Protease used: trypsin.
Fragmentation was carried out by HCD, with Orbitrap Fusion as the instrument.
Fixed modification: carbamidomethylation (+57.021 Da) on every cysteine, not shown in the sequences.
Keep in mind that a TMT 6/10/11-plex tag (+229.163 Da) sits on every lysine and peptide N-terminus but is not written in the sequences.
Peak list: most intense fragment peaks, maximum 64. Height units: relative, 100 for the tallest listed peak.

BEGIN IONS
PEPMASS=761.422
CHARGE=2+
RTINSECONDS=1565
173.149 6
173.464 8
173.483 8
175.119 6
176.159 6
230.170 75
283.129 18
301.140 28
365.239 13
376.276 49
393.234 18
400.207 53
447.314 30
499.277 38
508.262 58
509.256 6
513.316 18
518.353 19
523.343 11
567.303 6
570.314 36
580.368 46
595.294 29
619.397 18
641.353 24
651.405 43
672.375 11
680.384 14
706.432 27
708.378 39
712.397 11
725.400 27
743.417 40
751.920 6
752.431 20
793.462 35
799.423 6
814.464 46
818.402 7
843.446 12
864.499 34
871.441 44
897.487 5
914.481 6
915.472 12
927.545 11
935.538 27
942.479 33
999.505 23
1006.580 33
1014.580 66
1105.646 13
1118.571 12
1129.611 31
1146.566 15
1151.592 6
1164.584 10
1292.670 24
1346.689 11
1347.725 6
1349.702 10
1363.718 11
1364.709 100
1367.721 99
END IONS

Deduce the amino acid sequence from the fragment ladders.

The 2+ precursor at m/z 761.422 corresponds to a neutral mass of 1520.829 Da.

y ladder (C-terminus first), start = water + proton (19.018):
y1 376.276: +357.258 = K(+229.16)
y2 523.343: +147.067 = F
y3 580.368: +57.025 = G
y4 651.405: +71.037 = A
y5 814.464: +163.059 = Y
y6 927.545: +113.081 = L/I
y7 1014.580: +87.035 = S
y8 1129.611: +115.031 = D
Gap between the last y ion and the whole peptide (MH+): 392.23 = Y with the terminal +229.16

b ladder as read from the N-terminus, with a proton (1.007) as the base:
b1 393.234: +392.227 = Y with the terminal +229.16
b2 508.262: +115.028 = D
b3 595.294: +87.032 = S
b4 708.378: +113.084 = L/I
b5 871.441: +163.063 = Y
b6 942.479: +71.038 = A
b7 999.505: +57.026 = G
b8 1146.566: +147.061 = F
From the last b ion to the whole peptide (MH+ - H2O): 357.26 = K(+229.16)

Peptide match YDSLYAGFK; calc. mass 1520.828 Da. The ladders do not distinguish L from I.

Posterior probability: 99%
What each peak is:
376.28: y1 +K
523.34: y2 +F
580.37: y3 +G
651.41: y4 +A
814.46: y5 +Y
927.55: y6 +L
1014.58: y7 +S
1129.61: y8 +D
393.23: b1 +Y
508.26: b2 +D
595.29: b3 +S
708.38: b4 +L
871.44: b5 +Y
942.48: b6 +A
999.51: b7 +G
1146.57: b8 +F
499.28: y7-17^2+
365.24: a1
567.30: a3
680.38: a4
843.45: a5
914.48: a6
1118.57: a8
230.17: whole tag